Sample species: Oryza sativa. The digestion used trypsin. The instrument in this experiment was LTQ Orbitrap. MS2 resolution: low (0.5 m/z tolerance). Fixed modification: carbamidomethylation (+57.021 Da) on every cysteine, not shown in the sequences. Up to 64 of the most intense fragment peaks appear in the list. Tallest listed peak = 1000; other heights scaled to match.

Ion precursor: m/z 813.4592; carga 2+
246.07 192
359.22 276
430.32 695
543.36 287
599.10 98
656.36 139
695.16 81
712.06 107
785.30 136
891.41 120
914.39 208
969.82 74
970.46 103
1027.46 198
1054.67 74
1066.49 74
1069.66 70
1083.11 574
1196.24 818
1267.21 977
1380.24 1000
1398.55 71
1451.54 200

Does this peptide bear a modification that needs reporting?
No reportable modification.

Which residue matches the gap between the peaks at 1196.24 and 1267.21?
Gap 70.97: alanine (A), residue mass 71.04.

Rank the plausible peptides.
NLEELLEELIAIAR 99%

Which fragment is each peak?
y2 246.07, y3 359.22, y4 430.32, y5 543.36, y6 656.36, y7 785.30, y8 914.39, y9 1027.46, y12 1398.55, b5 599.10, b6 712.06, b8 970.46, b9 1083.11, b10 1196.24, b11 1267.21, b13 1451.54, b6-NH3 695.16, b9-NH3 1066.49

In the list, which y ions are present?
y2, y3, y4, y5, y6, y7, y8, y9 and y12.

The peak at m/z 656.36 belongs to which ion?
The m/z 656.36 peak is y6, meaning the last 6 residues (LIAIAR), charge 1+.

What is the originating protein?
3-deoxy-8-phosphooctulonate synthase (Q84P87), residues 310 to 323; it is shared, with other genes numbering 1.

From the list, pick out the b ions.
b5, b6, b8, b9, b10, b11 and b13.